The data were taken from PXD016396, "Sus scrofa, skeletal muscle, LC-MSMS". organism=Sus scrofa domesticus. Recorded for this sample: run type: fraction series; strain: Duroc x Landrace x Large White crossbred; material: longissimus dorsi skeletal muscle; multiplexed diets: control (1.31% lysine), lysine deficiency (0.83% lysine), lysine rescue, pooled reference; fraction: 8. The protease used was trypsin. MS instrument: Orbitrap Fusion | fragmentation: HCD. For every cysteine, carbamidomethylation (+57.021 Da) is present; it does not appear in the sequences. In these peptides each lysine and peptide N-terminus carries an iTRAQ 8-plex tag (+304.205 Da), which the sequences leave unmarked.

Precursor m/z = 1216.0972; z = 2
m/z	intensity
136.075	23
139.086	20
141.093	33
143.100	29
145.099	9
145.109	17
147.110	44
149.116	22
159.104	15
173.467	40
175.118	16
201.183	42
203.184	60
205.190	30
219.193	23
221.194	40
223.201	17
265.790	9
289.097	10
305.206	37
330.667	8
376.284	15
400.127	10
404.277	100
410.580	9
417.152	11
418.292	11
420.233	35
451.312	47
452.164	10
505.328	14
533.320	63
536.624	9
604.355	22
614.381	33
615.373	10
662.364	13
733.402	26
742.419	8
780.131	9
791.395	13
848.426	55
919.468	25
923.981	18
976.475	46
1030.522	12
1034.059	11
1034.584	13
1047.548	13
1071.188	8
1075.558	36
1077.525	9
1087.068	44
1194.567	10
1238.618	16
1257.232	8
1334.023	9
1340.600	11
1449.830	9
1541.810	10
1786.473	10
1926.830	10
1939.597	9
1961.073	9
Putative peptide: VEAEDAGVYYCQQYK (0.99)
Modified residues: only the fixed ones
Chemical formula: C94[13C]14H163N25[15N]2O34S
Precursor mass error: -7.7 ppm
Share of listed intensity explained: 39%
Backbone bonds with an ion: 12 of 14
Neutral mass: 2430.180 Da
Order not shown by the fragments: C11-Q13
Marked peaks: y1 = 451.312; y2 = 614.381; y5 = 1030.522; b1 = 404.277; b2 = 533.320; b3 = 604.355; b4 = 733.402; b5 = 848.426; b6 = 919.468; b7 = 976.475; b8 = 1075.558; b9 = 1238.618; a1 = 376.284; a2 = 505.328; CQQ internal = 417.152; Imm-Y = 136.075